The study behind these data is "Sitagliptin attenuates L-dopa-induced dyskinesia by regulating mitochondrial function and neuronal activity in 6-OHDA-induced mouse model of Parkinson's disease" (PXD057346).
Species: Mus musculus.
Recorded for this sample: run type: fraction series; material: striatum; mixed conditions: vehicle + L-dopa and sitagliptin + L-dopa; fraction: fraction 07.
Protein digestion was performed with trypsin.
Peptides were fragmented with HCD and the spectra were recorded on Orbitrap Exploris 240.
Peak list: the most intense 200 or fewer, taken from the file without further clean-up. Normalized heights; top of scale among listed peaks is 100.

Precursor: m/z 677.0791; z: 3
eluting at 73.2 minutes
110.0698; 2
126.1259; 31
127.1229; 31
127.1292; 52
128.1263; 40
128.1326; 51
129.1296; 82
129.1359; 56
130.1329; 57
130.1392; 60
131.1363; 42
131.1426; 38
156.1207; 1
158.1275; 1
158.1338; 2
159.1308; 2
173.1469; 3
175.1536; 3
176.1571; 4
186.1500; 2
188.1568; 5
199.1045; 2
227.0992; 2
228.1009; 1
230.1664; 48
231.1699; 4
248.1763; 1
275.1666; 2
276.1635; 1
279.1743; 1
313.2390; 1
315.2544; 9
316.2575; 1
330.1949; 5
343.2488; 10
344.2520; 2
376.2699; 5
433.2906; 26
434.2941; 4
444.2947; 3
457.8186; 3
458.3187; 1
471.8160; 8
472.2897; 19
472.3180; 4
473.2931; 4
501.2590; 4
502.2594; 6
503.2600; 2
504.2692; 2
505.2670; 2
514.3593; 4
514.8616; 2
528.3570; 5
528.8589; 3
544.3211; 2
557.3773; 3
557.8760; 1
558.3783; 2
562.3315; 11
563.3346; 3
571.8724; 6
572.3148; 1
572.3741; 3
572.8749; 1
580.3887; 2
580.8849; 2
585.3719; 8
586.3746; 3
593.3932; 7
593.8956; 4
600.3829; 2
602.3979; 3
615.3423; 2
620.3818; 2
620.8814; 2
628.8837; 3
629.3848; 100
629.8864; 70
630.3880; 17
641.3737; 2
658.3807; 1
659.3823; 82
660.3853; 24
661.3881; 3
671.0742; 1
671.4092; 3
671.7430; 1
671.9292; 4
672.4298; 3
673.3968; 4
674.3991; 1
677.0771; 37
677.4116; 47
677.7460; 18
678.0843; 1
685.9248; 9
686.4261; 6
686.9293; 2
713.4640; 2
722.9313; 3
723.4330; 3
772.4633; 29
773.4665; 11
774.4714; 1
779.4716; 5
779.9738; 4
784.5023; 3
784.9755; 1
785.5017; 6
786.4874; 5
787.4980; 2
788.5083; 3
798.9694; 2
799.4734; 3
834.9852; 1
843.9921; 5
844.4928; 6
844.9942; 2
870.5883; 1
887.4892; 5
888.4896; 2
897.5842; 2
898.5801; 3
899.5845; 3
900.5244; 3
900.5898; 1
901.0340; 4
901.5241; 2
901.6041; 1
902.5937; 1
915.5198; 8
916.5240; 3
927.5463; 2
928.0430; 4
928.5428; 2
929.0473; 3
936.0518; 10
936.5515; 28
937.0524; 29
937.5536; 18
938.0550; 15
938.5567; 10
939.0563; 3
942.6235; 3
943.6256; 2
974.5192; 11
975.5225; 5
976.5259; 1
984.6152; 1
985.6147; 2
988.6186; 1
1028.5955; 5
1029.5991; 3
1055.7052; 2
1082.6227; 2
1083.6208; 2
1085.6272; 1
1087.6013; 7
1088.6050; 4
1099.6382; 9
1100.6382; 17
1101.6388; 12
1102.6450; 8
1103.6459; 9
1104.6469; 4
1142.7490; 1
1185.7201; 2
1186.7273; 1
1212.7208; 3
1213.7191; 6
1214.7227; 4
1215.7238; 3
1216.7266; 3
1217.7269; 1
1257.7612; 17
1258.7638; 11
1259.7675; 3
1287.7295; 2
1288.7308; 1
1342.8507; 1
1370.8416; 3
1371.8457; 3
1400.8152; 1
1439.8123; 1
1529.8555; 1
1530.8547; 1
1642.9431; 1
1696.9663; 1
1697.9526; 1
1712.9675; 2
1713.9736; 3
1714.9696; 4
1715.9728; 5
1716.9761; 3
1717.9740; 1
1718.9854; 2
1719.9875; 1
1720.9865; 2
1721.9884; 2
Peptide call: [TMT6plex]-IEIK[TMT6plex]LSDIPEGK[TMT6plex] (confidence 0.99)
Monoisotopic mass: 2028.2439 Da; Mass error: -14.0 ppm; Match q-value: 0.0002; From protein: Cytochrome b-c1 complex subunit Rieske, mitochondrial (Uqcrfs1, Q9CR68); Species: Mus musculus; Neutral mass: 2028.215 Da; Order not shown by the fragments: none
Ion assignments: 629.3848 (b7^2), 129.1296 (reporter), 659.3823 (y4), 629.8864 (b7^2+i), 130.1392 (reporter), 130.1329 (reporter), 129.1359 (reporter), 127.1292 (reporter), 128.1326 (reporter), 230.1664 (whole tag), 677.4116 (prec^3+i), 131.1363 (reporter), 128.1263 (reporter), 131.1426 (reporter), 677.0771 (prec^3), 126.1259 (reporter), 127.1229 (reporter), 772.4633 (y5), 433.2906 (y2), 660.3853 (y4+i), 472.2897 (b2), 677.7460 (prec^3+2i), 1257.7612 (b7), 630.3880 (b7^2+2i), 1258.7638 (b7+i), 974.5192 (y7), 562.3315 (y3), 773.4665 (y5+i), 343.2488 (b1), 315.2544 (a1), 685.9248 (b8^2), 585.3719 (b3), 471.8160 (b4^2), 1087.6013 (y8), 686.4261 (b8^2+i), 571.8724 (b6^2), 844.4928 (y11^2+i), 376.2699 (y1), 887.4892 (y6), 843.9921 (y11^2), 975.5225 (y7+i), 528.3570 (b5^2), 330.1949 (y4^2), 779.4716 (y10^2), 434.2941 (y2+i), 1088.6050 (y8+i), 673.3968 (K[TMT6plex]LSD internal), 472.3180 (b4^2+i), 473.2931 (b2+i), 231.1699 (whole tag+i), 779.9738 (y10^2+i), 1370.8416 (b8), 661.3881 (y4+2i), 942.6235 (b4), 444.2947 (a2), 563.3346 (y3+i), 799.4734 (b10^2+i), 671.4092 (prec-17^3), 1259.7675 (b7+2i), 722.9313 (y9^2), 723.4330 (y9^2+i), 586.3746 (b3+i), 572.3741 (b6^2+i), 557.3773 (a3), 1371.8457 (b8+i), 528.8589 (b5^2+i), 888.4896 (y6+i), 713.4640 (EIK[TMT6plex]L internal), 844.9942 (y11^2+2i), 199.1045 (PE-28 internal), 641.3737 (y4-18), 798.9694 (b10^2), 600.3829 (EIK[TMT6plex] internal), 227.0992 (PE internal), 558.3783 (a3+i), 620.3818 (b7-18^2), 344.2520 (b1+i), 1055.7052 (b5), 544.3211 (y3-18), 943.6256 (b4+i), 620.8814 (b7-18^2+i), 686.9293 (b8^2+2i), 671.0742 (prec-18^3), 671.7430 (prec-17^3+i), 674.3991 (K[TMT6plex]LSD internal+i), 774.4714 (y5+2i), 834.9852 (y11-18^2), 316.2575 (a1+i), 678.0843 (prec^3+3i), 976.5259 (y7+2i), 572.8749 (b6^2+2i), 1342.8507 (a8)